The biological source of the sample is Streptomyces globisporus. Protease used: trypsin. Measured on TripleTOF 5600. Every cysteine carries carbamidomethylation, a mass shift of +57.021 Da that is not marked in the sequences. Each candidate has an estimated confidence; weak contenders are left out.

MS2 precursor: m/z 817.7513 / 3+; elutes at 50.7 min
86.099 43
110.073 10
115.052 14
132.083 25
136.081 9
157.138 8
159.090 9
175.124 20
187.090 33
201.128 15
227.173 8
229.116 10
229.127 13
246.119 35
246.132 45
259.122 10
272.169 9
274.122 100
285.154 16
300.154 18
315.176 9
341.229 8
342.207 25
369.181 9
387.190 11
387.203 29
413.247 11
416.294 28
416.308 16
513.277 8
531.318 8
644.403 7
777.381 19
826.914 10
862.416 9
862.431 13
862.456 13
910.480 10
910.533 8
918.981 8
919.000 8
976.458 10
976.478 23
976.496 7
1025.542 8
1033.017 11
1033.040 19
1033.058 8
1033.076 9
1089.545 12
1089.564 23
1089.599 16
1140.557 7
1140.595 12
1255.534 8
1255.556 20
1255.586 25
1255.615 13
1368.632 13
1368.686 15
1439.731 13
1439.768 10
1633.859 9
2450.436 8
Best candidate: SWLLDLAVNALDDDEHLDKLR (confident, 99%)
Modifications: none
Chemical formula: C108H171N29O36
Precursor error: -4.9 ppm
Intensity explained: 49%
Backbone bonds with an ion: 15 of 20
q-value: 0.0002
Source protein: 6-phosphogluconate dehydrogenase, decarboxylating (EC) (gnd, A0A2U8NPC5)
Residues: 209-229
Organism: Streptomyces globisporus
Precursor neutral mass: 2450.232 Da
Residues whose order the peaks leave open: S1-W2, D14-H16, K19-R21
Peaks accounted for: 416.294 y3, 531.318 y4, 644.403 y5, 1025.542 y8, 513.277 y8 2+, 1140.557 y9, 1255.586 y10, 1368.686 y11, 1439.731 y12, 777.381 y13 2+, 826.914 y14 2+, 862.431 y15 2+, 918.981 y16 2+, 976.496 y17 2+, 1033.040 y18 2+, 1089.564 y19 2+, 274.122 b2, 387.203 b3, 910.480 y16-NH3 2+, 246.119 a2, 229.116 internal-LD, 285.154 internal-AVN, 300.154 internal-DLA, 86.099 immonium L/I, 110.073 immonium H, 159.090 immonium W